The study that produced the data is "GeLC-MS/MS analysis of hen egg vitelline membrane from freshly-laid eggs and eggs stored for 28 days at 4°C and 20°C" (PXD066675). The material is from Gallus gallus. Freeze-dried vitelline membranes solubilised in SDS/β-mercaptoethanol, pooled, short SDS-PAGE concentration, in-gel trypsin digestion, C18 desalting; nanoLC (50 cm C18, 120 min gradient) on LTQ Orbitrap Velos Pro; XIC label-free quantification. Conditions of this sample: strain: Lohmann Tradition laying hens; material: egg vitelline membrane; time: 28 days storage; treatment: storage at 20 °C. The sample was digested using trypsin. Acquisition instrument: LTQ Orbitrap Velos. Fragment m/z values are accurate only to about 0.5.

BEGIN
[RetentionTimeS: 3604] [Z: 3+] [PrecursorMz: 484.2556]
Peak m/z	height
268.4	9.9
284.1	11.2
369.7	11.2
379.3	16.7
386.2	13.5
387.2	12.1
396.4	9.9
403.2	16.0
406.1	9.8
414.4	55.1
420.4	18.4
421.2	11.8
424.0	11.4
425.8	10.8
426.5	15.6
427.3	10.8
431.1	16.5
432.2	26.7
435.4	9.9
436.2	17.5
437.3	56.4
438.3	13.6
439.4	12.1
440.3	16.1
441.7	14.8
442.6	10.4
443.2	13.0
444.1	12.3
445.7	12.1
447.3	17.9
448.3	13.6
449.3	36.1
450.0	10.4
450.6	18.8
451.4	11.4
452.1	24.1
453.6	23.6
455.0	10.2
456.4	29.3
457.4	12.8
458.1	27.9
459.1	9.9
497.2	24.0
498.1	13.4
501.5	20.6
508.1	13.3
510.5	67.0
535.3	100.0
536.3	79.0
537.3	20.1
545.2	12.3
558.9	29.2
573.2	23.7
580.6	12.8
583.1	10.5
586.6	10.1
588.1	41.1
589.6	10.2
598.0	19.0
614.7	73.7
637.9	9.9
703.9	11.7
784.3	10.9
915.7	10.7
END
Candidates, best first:
* SSSAVPEGSLVYVR, 0.60
Measured neutral mass: 1449.745 Da
Annotation: 437.3 [y3] | 510.5 [y9^2] | 432.2 [b5] | 508.1 [b11^2] | 589.6 [b12^2] | 449.3 [b10-H2O^2] | 438.3 [y3 M+1]